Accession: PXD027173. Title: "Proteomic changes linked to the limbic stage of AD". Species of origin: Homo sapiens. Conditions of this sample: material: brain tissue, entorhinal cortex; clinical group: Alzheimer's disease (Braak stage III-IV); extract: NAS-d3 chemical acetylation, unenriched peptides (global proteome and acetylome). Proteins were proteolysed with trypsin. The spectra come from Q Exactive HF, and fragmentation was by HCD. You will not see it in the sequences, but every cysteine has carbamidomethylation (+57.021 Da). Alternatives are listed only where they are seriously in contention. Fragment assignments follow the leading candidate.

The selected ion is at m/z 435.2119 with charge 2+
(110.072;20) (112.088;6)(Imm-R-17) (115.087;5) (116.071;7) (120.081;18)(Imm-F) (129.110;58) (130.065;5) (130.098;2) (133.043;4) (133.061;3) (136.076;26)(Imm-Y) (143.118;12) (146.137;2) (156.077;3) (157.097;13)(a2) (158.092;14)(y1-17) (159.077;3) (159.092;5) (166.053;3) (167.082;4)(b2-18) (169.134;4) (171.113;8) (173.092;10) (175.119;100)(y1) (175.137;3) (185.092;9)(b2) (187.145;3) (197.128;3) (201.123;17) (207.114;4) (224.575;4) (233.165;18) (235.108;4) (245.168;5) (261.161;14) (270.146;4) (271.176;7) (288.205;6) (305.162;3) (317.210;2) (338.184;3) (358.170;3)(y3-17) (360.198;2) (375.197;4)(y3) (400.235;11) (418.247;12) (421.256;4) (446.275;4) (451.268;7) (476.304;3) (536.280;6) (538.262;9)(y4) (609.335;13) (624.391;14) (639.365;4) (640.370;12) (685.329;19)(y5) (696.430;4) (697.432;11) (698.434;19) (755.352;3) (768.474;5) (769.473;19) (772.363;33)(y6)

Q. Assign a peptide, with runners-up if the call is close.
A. PSFYAER (98%)

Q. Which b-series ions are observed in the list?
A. b2.

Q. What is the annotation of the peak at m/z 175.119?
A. m/z 175.119 represents y1, namely the last residue (R), charge 1+.

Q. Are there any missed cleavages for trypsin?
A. No, none.

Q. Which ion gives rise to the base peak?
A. m/z 175.119, ion y1, the last residue (R), charge 1+.